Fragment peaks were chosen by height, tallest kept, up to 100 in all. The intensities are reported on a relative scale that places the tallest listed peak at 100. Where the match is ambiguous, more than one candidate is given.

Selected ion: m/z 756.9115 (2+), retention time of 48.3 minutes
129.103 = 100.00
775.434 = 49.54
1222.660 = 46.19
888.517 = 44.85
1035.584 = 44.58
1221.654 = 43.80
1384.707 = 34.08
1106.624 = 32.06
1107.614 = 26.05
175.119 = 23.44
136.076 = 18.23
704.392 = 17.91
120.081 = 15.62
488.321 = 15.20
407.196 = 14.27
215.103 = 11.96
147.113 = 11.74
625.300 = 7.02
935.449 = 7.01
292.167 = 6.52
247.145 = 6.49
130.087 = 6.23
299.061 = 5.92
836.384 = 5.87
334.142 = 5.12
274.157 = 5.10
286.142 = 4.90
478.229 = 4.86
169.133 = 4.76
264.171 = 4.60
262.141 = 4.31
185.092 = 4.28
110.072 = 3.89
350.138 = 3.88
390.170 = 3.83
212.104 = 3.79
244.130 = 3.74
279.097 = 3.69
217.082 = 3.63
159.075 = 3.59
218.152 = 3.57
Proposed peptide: KYDAFLASESILR
Confidence in the match: 0.99
Lower-ranked matches: none close
Backbone bonds with an ion: 9 of 12 | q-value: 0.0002 | From protein: Large ribosomal subunit protein uL1 (rpl10a, Q86L05) | Protein's organism: Dictyostelium discoideum | Precursor neutral mass: 1511.808 Da | Residues whose order the peaks leave open: S8-E9, S10-L12
Peak identities: y7 775.43, y11 13C 1222.66, y8 888.52, y9 1035.58, y11 1221.65, y12 1384.71, y10 1106.62, y1 175.12, imm Y 136.08, y6 704.39, imm F 120.08, y4 488.32, b3 407.20, b5 625.30, b2 292.17, internal DAF 334.14, b2-H2O 274.16, b4 478.23, a2 264.17, internal YDA 350.14, b3-NH3 390.17, internal YD 279.10, internal SE 217.08, internal AS 159.08

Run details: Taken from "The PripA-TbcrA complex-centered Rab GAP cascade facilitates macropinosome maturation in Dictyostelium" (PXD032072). In terms of species, the sample is from Dictyostelium discoideum. Proteins were cut into peptides with trypsin. MS2 spectra: HCD, acquired on Q Exactive.